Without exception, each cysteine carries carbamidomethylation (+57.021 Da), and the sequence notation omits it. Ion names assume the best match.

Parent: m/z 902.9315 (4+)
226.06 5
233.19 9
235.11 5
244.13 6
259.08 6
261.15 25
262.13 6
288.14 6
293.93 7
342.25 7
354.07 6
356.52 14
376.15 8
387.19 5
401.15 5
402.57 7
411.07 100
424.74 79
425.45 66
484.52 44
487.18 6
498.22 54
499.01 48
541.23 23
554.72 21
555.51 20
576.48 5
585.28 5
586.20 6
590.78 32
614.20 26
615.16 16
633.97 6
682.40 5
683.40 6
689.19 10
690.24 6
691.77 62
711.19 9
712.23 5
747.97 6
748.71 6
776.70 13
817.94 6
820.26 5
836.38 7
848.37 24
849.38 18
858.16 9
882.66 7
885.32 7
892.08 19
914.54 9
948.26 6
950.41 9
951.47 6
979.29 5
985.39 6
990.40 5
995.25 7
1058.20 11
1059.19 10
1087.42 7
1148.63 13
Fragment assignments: y(2) +NK at 261.15, y(3) +D at 376.15, y(6) +GQQ at 689.19, y(7) +F at 836.38, y(8) +N at 950.41, y(9) +H at 1087.42, y(14)++ at 858.16, y(15)++ +I at 914.54, y(18)++ +GTE at 1058.20, b(5) at 711.19, b(5)++ at 356.52, b(6) +H at 848.37, b(6)++ at 424.74, b(7)++ +F at 498.22, b(8)++ +I at 554.72, b(9)++ +A at 590.78, b(10)++ +S at 633.97, b(11)++ +D at 691.77, b(12)++ +L at 747.97, y(2)-NH3 at 244.13, y(4)-NH3 at 487.18, b(4) or y(5)-H2O at 614.20, y(6) M+1 at 690.24, b(5) M+1 at 712.23, y(8) M+1 at 951.47
Putative IDs:
- FRYFPHFIASDLGTEITYFSEHNFGQQDNK: confident, 99%
Molecular formula: C167H230N42O49; Theoretical neutral mass: 3607.6797 Da; Precursor mass error: +4.8 ppm; Cleavages seen: 16 of 29; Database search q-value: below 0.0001; From protein: Kanosamine-6-phosphate phosphatase (ntdB, O07565); Precursor neutral mass: 3607.697 Da; Order taken from the database: F1-P5, G13-E15, T17-E21, G25-Q27, N29-K30

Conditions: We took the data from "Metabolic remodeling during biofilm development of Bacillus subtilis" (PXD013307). Taxon: Bacillus subtilis subsp. subtilis NCIB 3610 = ATCC 6051 = DSM 10. Recorded for this sample: strain: NCIB 3610; material: pellicle biofilm cells; time: 28 h. Enzyme: trypsin. Fragmentation was done with HCD. Fragment tolerance: 0.5 m/z.